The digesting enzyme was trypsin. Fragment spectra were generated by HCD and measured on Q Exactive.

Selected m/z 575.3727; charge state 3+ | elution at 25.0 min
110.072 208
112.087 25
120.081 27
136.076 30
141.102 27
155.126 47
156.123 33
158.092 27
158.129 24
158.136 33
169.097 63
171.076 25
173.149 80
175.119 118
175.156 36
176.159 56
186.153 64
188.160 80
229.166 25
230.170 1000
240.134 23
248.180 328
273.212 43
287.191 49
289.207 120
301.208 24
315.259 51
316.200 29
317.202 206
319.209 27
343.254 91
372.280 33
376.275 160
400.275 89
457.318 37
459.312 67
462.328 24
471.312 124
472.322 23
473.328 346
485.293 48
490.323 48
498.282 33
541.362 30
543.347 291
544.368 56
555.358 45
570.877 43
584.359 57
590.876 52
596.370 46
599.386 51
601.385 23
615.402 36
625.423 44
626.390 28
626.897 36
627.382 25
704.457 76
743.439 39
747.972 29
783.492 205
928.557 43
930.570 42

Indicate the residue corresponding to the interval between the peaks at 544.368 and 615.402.
A difference of 71.034 is observed; it matches alanine (A), residue mass 71.037.

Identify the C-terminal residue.
The residue is lysine (K).

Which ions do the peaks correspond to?
y1 (376.275) | y2 (473.328) | y3 (544.368) | y4 (615.402) | y6 (783.492) | y7^2 (570.877) | y10^2 (704.457) | b1 (317.202) | b3 (485.293) | b4 (584.359) | b5^2 (471.312) | b7^2 (555.358) | b8^2 (590.876) | b9^2 (626.390) | a1 (289.207) | internal-PAA (240.134) | internal-PAVK(tmt) (625.423) | tag ion (230.170) | b9^2+i (626.897)

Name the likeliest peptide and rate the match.
(tmt)-SPAVK(tmt)PAAAPK(tmt), almost certain, 99%